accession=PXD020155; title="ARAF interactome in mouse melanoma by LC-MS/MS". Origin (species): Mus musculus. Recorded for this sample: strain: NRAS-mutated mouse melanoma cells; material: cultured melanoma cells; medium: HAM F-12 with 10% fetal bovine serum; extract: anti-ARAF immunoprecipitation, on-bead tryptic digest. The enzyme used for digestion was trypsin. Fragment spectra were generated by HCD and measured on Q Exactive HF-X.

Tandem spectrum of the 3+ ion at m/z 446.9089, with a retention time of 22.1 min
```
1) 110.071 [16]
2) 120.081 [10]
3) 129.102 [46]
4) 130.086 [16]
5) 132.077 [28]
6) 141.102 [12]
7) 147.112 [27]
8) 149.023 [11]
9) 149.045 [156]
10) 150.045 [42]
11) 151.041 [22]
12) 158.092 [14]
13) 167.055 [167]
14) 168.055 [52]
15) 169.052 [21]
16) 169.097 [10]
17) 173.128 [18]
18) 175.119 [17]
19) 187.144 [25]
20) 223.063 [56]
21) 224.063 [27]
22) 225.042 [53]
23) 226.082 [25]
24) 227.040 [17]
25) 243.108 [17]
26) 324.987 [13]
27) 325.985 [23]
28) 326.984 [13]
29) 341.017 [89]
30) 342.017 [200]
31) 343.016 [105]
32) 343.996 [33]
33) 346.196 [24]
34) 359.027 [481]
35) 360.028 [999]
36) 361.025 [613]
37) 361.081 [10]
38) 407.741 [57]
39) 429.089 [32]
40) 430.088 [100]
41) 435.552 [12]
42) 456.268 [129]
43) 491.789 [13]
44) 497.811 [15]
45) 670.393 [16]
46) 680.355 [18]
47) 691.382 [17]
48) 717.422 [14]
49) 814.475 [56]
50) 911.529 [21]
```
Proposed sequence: NQNAPPATRIEK (prob. 0.90)
Elemental formula: C56H95N19O19
Error: -0.2 ppm
Cleavages seen: 6 of 11
Protein match: Myotubularin-related protein 13 (Sbf2, E9PXF8)
Protein positions: 512-523
Species: Mus musculus
Neutral mass: 1337.705 Da
Fragment matches:
  129.102 y1-H2O
  130.086 y1-NH3
  147.112 y1
  226.082 b2-NH3
  243.108 b2
  407.741 y7²⁺
  456.268 y8²⁺
  491.789 y9²⁺
  717.422 y6
  814.475 y7
  911.529 y8